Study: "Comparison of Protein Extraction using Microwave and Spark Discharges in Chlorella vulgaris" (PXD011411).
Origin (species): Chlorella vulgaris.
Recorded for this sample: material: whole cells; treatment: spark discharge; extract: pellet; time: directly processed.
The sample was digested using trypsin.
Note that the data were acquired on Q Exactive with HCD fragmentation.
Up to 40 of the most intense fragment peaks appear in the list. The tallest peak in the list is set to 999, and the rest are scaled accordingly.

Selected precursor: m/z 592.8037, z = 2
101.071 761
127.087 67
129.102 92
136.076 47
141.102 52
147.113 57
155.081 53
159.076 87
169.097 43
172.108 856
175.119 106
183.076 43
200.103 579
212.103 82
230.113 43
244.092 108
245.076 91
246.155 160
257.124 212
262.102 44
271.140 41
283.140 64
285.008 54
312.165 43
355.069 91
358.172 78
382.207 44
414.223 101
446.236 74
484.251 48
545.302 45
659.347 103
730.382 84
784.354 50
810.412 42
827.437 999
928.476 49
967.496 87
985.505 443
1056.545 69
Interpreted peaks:
y1 +R 175.119
y2 +A 246.155
y4 +AE 446.236
y5 +V 545.302
y6 +N 659.347
y7 +A 730.382
y8 +P 827.437
y8²⁺ 414.223
y9 +T 928.476
y10 +G 985.505
y11 +A 1056.545
b2 +(cam)-AA 200.103
b3 +G 257.124
b4 +T 358.172
b9 810.412
y10-H2O 967.496
y10-H2O²⁺ 484.251
a1 101.071
a2 172.108
PA-CO internal 141.102
GT internal 159.076
PA internal 169.097
AGT-H2O internal 212.103
AGT internal 230.113
PAN internal 283.140
PANV internal 382.207
Putative peptide: (cam)-AAGTPANVAEAR
Estimated probability: 65%